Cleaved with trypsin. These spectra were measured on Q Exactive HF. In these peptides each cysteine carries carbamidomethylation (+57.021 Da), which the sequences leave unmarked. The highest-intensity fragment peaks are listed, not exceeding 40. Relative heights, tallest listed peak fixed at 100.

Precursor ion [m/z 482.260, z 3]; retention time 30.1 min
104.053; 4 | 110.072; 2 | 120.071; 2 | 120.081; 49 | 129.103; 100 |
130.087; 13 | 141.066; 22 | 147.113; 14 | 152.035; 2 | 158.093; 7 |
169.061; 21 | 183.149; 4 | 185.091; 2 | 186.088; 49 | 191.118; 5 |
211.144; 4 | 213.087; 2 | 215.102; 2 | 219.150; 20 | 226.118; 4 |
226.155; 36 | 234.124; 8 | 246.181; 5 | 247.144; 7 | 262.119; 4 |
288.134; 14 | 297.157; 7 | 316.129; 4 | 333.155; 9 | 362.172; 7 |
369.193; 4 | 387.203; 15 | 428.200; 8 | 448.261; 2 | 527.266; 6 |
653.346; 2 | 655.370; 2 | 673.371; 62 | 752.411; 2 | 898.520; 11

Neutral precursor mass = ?
With 1.00728 as the proton mass, (m/z − 1.00728) × 3 = 1443.758 Da.

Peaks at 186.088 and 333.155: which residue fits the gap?
A residue mass of 147.068, that of phenylalanine (F), matches the observed gap of 147.067.

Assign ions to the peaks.
* 147.11 = y1+ +K
* 246.18 = y2+ +V
* 448.26 = y4+ +AM
* 673.37 = y6+ +PQ
* 898.52 = y8+ +PK
* 186.09 = b2+ +AN
* 333.16 = b3+ +F
* 129.10 = y1-H2O+
* 130.09 = y1-NH3+
* 169.06 = b2-NH3+
* 316.13 = b3-NH3+
* 158.09 = a2+
* 185.09 = internal DP-CO
* 213.09 = internal DP
* 215.10 = internal VD
* 219.15 = internal FV-CO
* 226.12 = internal PQ
* 226.16 = internal PK
* 234.12 = internal NF-CO
* 247.14 = internal FV
* 262.12 = internal NF
* 297.16 = internal PQA
* 362.17 = internal FVD
* 428.20 = internal PQAM
* 527.27 = internal PQAMV
* 653.35 = internal PKPQAM
* 104.05 = imm M
* 120.08 = imm F

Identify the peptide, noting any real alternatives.
ANFVDPKPQAMVK
Certainty: 0.99

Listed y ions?
y1, y2, y4, y6 and y8.